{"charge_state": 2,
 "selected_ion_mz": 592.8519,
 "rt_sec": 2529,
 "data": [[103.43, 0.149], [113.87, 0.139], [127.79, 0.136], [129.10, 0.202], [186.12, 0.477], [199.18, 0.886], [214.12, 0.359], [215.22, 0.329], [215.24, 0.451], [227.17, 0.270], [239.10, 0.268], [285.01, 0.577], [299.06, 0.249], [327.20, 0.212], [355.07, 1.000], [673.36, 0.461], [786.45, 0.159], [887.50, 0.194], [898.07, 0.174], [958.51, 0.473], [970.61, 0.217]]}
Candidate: LIATIGEQLAR
Match probability: 90%
Modifications: none | Chemical formula: C52H93N15O16 | Monoisotopic mass: 1183.6925 Da | Precursor mass error: -2.7 ppm | Intensity explained: 33% | Bonds covered: 4 of 10 | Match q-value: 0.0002 | Protein match: ESX-3 secretion system protein EccC3 (eccC3, P9WNA9) | Taxon: Mycobacterium tuberculosis | Residues the ladder does not order: G6-R11
Fragment annotation: 673.36 (y6), 786.45 (y7), 887.50 (y8), 958.51 (y9), 227.17 (b2), 199.18 (a2)

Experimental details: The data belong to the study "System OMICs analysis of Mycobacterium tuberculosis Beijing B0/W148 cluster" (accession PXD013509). Sample species: Mycobacterium tuberculosis. Recorded for this sample: material: cells; medium: Middlebrook 7H9 with OADC; extract: whole-cell lysate, in-gel trypsin digest. The digest was prepared with trypsin. Instrument used: Q Exactive.